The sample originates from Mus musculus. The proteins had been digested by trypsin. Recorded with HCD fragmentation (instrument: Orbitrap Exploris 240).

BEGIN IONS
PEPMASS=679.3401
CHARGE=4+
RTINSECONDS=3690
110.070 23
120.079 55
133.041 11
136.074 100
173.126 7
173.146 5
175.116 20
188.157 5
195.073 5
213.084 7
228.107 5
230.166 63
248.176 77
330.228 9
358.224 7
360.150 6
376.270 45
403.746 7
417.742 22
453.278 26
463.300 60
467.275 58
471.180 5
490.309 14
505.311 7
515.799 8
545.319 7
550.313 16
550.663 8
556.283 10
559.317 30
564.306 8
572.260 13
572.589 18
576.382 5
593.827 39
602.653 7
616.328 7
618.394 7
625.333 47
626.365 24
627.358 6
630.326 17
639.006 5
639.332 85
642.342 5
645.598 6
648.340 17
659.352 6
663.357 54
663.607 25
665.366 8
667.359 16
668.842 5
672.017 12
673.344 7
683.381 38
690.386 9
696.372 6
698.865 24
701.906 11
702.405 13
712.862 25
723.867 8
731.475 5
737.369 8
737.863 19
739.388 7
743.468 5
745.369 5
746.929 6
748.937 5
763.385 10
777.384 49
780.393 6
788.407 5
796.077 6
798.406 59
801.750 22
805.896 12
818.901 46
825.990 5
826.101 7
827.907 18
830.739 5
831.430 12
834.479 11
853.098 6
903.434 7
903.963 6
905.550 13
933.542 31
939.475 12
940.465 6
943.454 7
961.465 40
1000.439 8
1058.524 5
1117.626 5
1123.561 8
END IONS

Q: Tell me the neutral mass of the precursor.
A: First m/z − 1.00728, then × 4: 2713.331 Da.

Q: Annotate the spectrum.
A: {"376.270": "y1 +K[+229.1629]", "463.300": "y2 +S", "626.365": "y3 +Y", "683.381": "y4 +G", "798.406": "y5 +D", "961.465": "y6 +Y", "834.479": "b3 +[+229.1629]-K[+229.1629]SC[+57.0215]", "417.742": "b3^2+", "933.542": "b4 +V", "467.275": "b4^2+", "515.799": "b5^2+ +P", "1117.626": "b6 +S", "559.317": "b6^2+", "639.332": "b7^2+ +C[+57.0215]", "712.862": "b8^2+ +F", "777.384": "b9^2+ +E", "827.907": "b10^2+ +T", "665.366": "y4-H2O", "780.393": "y5-H2O", "943.454": "y6-H2O", "550.313": "b6-H2O^2+", "630.326": "b7-H2O^2+", "818.901": "b10-H2O^2+", "905.550": "a4", "120.079": "immonium F", "133.041": "immonium C(cam)", "136.074": "immonium Y", "230.166": "cleaved tag"}

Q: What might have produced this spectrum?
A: [+229.1629]-K[+229.1629]SC[+57.0215]VPSC[+57.0215]FETVYDGYSK[+229.1629] [almost certain]

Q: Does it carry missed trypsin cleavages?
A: 1 altogether: after K1.

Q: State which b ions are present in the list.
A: b3, b4, b5, b6, b7, b8, b9 and b10.